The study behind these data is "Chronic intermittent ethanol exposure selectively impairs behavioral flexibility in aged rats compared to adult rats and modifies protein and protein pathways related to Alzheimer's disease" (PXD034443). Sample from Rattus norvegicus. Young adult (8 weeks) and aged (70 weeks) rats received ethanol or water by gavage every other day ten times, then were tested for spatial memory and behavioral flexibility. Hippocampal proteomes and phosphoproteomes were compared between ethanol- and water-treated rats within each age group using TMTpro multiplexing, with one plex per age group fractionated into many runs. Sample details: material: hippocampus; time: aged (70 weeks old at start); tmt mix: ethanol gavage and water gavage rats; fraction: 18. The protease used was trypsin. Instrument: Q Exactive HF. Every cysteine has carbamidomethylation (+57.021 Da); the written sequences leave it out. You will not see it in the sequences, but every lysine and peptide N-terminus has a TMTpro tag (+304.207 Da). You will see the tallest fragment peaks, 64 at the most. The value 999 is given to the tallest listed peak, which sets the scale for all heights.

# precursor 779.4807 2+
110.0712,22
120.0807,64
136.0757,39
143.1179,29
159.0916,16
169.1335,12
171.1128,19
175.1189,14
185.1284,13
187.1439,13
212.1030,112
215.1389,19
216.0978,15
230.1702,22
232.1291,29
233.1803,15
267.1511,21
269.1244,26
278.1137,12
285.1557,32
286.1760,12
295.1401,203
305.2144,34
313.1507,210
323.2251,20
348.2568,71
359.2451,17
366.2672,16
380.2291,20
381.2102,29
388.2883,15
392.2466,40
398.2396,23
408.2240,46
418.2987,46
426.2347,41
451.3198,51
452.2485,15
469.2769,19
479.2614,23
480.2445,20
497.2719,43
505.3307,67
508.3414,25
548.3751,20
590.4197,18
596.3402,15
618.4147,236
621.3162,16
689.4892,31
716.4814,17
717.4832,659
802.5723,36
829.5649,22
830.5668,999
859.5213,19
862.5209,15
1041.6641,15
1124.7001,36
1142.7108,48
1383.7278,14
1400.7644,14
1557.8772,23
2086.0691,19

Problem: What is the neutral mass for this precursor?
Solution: It comes to 1556.947 Da, via (m/z − 1.00728) × 2.

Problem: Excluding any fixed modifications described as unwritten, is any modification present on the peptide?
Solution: No.

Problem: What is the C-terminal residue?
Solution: Residue: asparagine (N).

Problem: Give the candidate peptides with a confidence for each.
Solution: SLLVIPNTLAVN (prob. 99%)

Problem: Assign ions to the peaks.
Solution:
  143.1179 internal-AV-CO
  171.1128 internal-AV
  185.1284 internal-LA
  187.1439 internal-TL-CO
  212.1030 internal-PN
  215.1389 internal-TL
  216.0978 internal-NT
  232.1291 y2
  285.1557 y3-H2O
  286.1760 internal-TLA
  295.1401 internal-PNT-H2O
  305.2144 cleaved tag
  313.1507 internal-PNT
  392.2466 b1
  398.2396 y4-H2O
  426.2347 internal-IPNT
  497.2719 internal-PNTLA
  505.3307 b2
  590.4197 a3
  596.3402 internal-PNTLAV
  618.4147 b3
  689.4892 a4
  717.4832 b4
  802.5723 a5
  830.5668 b5
  1041.6641 b7
  1124.7001 b8-H2O
  1142.7108 b8